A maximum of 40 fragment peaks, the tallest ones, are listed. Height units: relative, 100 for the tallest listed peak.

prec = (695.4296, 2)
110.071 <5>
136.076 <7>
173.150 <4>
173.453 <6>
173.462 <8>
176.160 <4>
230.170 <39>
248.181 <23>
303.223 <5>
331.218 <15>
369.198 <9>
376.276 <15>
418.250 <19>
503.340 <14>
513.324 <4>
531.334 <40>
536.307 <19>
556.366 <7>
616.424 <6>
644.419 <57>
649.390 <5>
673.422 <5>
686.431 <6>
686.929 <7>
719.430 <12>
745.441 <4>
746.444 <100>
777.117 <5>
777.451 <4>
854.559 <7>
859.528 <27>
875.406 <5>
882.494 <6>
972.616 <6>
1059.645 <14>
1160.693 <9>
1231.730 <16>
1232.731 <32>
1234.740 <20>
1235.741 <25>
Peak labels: 376.28 is y1; 536.31 is y2; 649.39 is y3; 746.44 is y4; 859.53 is y5; 972.62 is y6; 1059.65 is y7; 331.22 is b1; 418.25 is b2; 531.33 is b3; 644.42 is b4; 854.56 is b6; 513.32 is b3-H2O; 303.22 is a1; 503.34 is a3; 616.42 is a4; 686.43 is precursor-H2O^2; 230.17 is whole tag; 686.93 is precursor-H2O^2 M+1
Candidates, best first:
1. (+229.16)-TSILPIC(+57.02)K(+229.16) (99%)
Modifications: a TMT 6/10/11-plex tag on the N-terminus, carbamidomethylation on C7 and a TMT 6/10/11-plex tag on K8 | Precursor mass error: -1.5 ppm | Neutral mass: 1388.845 Da | Cleavage: one end was not made by the enzyme

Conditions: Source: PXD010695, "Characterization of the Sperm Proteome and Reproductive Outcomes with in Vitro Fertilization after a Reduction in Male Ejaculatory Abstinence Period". Material from Homo sapiens was analysed. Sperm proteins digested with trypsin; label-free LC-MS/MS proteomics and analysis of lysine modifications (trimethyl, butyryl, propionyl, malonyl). Sample conditions: material: sperm from semen; clinical group: normal. The peptides result from digestion with trypsin. Acquisition: HCD on Orbitrap Fusion.